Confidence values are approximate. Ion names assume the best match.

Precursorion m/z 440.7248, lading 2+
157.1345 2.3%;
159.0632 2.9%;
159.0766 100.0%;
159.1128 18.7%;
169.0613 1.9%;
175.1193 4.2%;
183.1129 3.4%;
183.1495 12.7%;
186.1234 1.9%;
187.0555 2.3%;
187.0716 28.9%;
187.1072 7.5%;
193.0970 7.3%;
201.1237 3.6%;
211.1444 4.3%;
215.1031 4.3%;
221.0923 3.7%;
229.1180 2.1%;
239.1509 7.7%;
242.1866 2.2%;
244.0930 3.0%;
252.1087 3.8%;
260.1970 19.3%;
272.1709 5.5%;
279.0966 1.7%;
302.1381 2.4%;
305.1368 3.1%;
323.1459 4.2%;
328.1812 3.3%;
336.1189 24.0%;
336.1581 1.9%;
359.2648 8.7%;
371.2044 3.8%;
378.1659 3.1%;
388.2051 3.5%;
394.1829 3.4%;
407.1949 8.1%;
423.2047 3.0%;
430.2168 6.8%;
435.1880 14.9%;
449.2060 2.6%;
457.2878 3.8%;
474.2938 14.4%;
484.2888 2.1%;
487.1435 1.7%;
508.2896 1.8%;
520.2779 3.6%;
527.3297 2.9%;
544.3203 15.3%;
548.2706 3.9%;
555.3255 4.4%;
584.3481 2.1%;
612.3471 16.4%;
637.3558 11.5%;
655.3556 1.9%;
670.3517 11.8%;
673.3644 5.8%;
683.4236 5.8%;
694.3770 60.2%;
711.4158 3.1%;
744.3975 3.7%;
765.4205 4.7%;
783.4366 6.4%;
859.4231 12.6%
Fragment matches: y2 +LK (260.1970) | y3 +V (359.2648) | y4 +D (474.2938) | y5 +Y (637.3558) | y6 +G (694.3770) | y7 +A (765.4205) | b2 +DA (187.0716) | b3 +G (244.0930) | y2-H2O (242.1866) | b2-H2O (169.0613) | a2 (159.0766) | int. DV-CO (187.1072) | int. GY-CO (193.0970) | int. DV (215.1031) | int. GY (221.0923) | int. YD (279.0966) | int. GYD (336.1189) | int. YDV (378.1659) | int. GYDV (435.1880)
Possible identities:
- DAGYDVLK	0.99
Modified residues: none; Elemental formula: C39H61N9O14; Error: +1.4 ppm; Matched intensity: 58%; Bond coverage: 6 of 7; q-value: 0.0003; Protein match: Small ribosomal subunit biogenesis GTPase RsgA (rsgA, O66555); Measured neutral mass: 879.435 Da

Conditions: The sample derives from Aquifex aeolicus. Recorded for this sample: strain: VF5; material: cells; medium: SME mineral medium with H2/CO2 and thiosulfate; time: late exponential phase; extract: soluble fraction. Enzyme: trypsin. Setup: Q Exactive, HCD.